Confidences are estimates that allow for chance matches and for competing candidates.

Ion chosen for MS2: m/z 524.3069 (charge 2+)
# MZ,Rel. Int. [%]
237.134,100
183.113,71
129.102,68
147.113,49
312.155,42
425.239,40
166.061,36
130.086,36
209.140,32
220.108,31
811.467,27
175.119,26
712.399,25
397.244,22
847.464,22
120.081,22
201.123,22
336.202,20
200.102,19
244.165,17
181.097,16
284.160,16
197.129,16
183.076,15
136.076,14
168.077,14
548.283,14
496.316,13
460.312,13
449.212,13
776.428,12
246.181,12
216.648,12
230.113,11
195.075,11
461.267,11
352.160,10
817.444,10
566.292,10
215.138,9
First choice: VHVHDLTVK, strong
Modifications: none; Formula: C47H78N14O13; Calculated monoisotopic mass: 1046.5873 Da; Intensity explained: 40%; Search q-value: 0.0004; Protein's organism: Mus musculus; Precursor neutral mass: 1046.599 Da; Order taken from the database: V1-H2, H4-D5, L6-T7
Peaks accounted for:
y1-H2O	129.10
y1-NH3	130.09
y1	147.11
a2	209.14
b2	237.13
y2	246.18
b3	336.20
int VHD	352.16
y4	460.31
y6	712.40
y7	811.47

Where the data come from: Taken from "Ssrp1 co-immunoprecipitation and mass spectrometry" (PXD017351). Sample organism: Mus musculus. The study asks how the histone H2A/H2B chaperone FACT silences endogenous retroviruses in mouse embryonic stem cells. To find Ssrp1 interaction partners, HA-tagged Ssrp1 was immunoprecipitated from mouse embryonic stem cells and compared with cells expressing the HA tag alone. Conditions of this sample: strain: E14 embryonic stem cells; material: cells; treatment: bait: 3HA-Ssrp1; extract: anti-HA immunoprecipitation. Proteins were subjected to digestion with trypsin. Fragmentation: HCD; instrument: Q Exactive.